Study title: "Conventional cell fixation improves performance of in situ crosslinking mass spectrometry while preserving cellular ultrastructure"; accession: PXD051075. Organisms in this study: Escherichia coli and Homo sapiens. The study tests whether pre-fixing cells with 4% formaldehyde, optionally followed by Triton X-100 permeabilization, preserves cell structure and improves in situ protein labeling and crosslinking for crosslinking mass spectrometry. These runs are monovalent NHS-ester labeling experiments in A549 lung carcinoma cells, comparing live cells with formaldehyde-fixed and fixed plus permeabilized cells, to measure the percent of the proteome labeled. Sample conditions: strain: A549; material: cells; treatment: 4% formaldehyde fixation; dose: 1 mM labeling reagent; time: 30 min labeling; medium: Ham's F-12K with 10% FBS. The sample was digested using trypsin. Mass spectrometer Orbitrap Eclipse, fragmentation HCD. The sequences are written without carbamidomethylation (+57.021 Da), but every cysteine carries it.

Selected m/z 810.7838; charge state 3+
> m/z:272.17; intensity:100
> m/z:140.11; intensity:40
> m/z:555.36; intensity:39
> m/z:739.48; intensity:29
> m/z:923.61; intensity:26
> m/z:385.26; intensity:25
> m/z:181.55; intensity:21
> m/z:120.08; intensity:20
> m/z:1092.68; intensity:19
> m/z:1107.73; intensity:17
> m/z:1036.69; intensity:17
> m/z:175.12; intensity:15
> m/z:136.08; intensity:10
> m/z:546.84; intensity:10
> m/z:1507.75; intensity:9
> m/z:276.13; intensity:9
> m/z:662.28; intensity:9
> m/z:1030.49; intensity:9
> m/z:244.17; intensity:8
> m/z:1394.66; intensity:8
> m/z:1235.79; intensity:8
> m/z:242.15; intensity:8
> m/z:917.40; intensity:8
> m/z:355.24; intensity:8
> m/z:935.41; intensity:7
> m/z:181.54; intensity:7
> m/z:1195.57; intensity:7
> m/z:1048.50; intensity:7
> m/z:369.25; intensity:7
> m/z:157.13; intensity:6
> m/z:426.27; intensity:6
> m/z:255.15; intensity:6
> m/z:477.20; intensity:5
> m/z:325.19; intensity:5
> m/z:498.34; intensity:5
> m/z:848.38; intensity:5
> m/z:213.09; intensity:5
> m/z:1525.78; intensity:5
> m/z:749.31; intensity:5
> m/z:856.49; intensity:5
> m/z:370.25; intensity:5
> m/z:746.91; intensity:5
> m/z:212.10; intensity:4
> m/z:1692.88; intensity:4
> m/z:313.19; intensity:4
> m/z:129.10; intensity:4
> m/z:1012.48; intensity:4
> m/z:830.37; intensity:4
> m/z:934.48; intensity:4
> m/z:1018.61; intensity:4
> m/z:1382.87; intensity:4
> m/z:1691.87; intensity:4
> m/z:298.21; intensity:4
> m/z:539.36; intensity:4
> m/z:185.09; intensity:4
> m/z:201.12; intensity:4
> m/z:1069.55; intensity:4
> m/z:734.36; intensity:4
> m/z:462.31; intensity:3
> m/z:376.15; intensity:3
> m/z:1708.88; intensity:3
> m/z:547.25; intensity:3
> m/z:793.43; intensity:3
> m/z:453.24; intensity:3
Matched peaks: 120.08 = Imm-F | 136.08 = Imm-Y | 175.12 = y1+ | 185.09 = a2+ | 201.12 = int(SL) | 213.09 = b2+ | 242.15 = int(K[+56.0262]G) | 255.15 = y2-NH3+ | 272.17 = y2+ | 276.13 = int(FQ) | 298.21 = int(LK[+56.0262]) | 313.19 = int(QAL) | 355.24 = int(K[+56.0262]GL) | 369.25 = int(K[+56.0262]K[+56.0262]) | 370.25 = y6++ | 376.15 = b3+ | 385.26 = y3+ | 426.27 = int(K[+56.0262]K[+56.0262]G) | 462.31 = y7++ | 477.20 = b4+ | 498.34 = y4+ | 539.36 = int(LK[+56.0262]K[+56.0262]G) | 547.25 = int(PYTGQ) | 555.36 = y5+ | 662.28 = b6+ | 739.48 = y6+ | 749.31 = b7+ | 830.37 = b8-H2O+ | 848.38 = b8+ | 917.40 = b9-H2O+ | 923.61 = y7+ | 935.41 = b9+ | 1030.49 = b10-H2O+ | 1036.69 = y8+ | 1048.50 = b10+ | 1107.73 = y9+ | 1195.57 = b11+ | 1235.79 = y10+ | 1382.87 = y11+ | 1394.66 = b13+ | 1507.75 = b14+ | 1691.87 = b15+ | 1692.88 = b15+ isotope
Peptide: DPYTGQSVSLFQALK[+56.0262]K[+56.0262]GLIPR (confidence 0.90)
Formula: C112H180N28O32 | Theoretical neutral mass: 2429.3318 Da | Mass error: -0.9 ppm | Explained intensity: 74% | Bonds covered: 18 of 20 | From protein: Plectin (PLEC, Q15149) | Position in protein: 3244-3264 | Organism: Homo sapiens | Stretches of unproven order: D1-P2, G5-Q6